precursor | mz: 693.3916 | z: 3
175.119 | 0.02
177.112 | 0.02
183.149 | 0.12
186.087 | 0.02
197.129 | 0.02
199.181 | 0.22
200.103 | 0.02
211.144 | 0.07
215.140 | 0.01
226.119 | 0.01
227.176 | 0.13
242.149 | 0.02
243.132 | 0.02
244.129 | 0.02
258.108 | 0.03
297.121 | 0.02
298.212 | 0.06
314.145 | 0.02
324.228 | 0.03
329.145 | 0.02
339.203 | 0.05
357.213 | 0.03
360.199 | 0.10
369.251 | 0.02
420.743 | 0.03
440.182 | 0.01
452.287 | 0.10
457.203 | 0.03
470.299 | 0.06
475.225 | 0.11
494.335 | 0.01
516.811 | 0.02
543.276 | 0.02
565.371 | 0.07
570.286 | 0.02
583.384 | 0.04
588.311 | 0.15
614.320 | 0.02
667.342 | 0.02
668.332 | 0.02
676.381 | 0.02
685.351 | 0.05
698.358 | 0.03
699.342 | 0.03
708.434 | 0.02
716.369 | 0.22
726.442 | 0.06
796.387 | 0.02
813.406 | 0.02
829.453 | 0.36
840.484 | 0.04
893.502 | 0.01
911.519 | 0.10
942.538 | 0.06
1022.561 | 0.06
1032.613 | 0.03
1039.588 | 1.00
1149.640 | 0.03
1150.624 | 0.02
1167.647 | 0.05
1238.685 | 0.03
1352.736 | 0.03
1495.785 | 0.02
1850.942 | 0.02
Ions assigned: y1+ = 175.12, y3+ = 360.20, y4+ = 475.23, y5+ = 588.31, y6+ = 716.37, y7+ = 829.45, y8+ = 942.54, y10+ = 1167.65, y11+ = 1238.69, y12+ = 1352.74, y13+ = 1495.79, b2+ = 227.18, b3+ = 298.21, b4+ = 369.25, b5+ = 470.30, b6+ = 583.38, b7+ = 726.44, b8+ = 840.48, b9+ = 911.52, b10+ = 1039.59, y6-H2O+ = 698.36, y6-NH3+ = 699.34, y10-H2O+ = 1149.64, y10-NH3+ = 1150.62, b5-H2O+ = 452.29, b6-H2O+ = 565.37, b7-H2O+ = 708.43, b9-H2O+ = 893.50, b10-NH3+ = 1022.56, a2+ = 199.18, PI-CO internal = 183.15, NA internal = 186.09, TI-H2O internal = 197.13, AQ internal = 200.10, PI internal = 211.14, TI internal = 215.14, QP internal = 226.12, LQ internal = 242.15, AAT internal = 244.13, E(me)N internal = 258.11, NAQ internal = 314.15, PIL internal = 324.23, E(me)NA internal = 329.15, QPI internal = 339.20, IAAT internal = 357.21, E(me)NAQ internal = 457.20
What it could be:
1) IIAATIE(me)NAQPILQIDNAR (highly likely, 90%)
Modifications: methylation on E7
Elemental formula: C91H156N26O29
Share of listed intensity explained: 91%
Backbone bonds with an ion: 16 of 18
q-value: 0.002
Protein: Keratin, type I cytoskeletal 16 (KRT16, P08779)
Position in protein: 178-196
Protein's organism: Homo sapiens
Precursor neutral mass: 2077.153 Da

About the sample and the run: Sampled organism(s): Arabidopsis thaliana. The sample: strain: Col-0; material: root; treatment: biotin 150 µM, 1 h; extract: streptavidin pull-down of biotinylated proteins. Digestion enzyme: trypsin. The instrument in this experiment was Q Exactive HF. Where isotope peaks gave a fragment's charge, it was converted to its singly charged m/z.